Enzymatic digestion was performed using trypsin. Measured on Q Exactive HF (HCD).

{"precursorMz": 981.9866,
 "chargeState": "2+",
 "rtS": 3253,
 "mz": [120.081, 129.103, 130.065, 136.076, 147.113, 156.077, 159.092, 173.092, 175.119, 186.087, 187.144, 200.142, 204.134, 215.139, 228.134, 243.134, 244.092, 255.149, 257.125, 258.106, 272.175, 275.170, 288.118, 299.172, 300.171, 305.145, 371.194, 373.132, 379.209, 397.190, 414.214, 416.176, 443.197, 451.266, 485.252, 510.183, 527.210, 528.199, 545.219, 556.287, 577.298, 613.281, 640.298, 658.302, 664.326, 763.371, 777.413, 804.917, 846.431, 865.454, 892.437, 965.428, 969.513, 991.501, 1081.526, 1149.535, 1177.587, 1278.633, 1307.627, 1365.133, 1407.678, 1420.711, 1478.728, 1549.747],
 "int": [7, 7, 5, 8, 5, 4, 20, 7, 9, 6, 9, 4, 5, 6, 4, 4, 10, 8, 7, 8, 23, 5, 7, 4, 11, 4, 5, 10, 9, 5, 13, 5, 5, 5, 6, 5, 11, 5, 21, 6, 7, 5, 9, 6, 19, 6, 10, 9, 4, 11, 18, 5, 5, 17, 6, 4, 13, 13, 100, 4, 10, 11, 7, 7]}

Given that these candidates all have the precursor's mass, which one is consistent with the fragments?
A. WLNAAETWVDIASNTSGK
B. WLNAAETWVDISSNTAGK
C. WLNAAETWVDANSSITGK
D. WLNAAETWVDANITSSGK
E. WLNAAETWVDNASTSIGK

Selected: B, WLNAAETWVDISSNTAGK. Ion matches (b and y): 15 for A, 17 for B, 14 for C, 14 for D and 14 for E.

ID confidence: 99%
Identified fragments: {"129.10": "y1-H2O", "147.11": "y1", "159.09": "W immonium", "204.13": "y2", "257.13": "int NAA", "272.18": "a2", "275.17": "y3", "299.17": "int LNA", "300.17": "b2", "397.19": "b3-NH3", "414.21": "b3", "485.25": "b4", "556.29": "b5", "577.30": "y6", "664.33": "y7", "777.41": "y8", "892.44": "y9", "991.50": "y10", "1177.59": "y11", "1278.63": "y12", "1407.68": "y13", "1478.73": "y14", "1549.75": "y15"}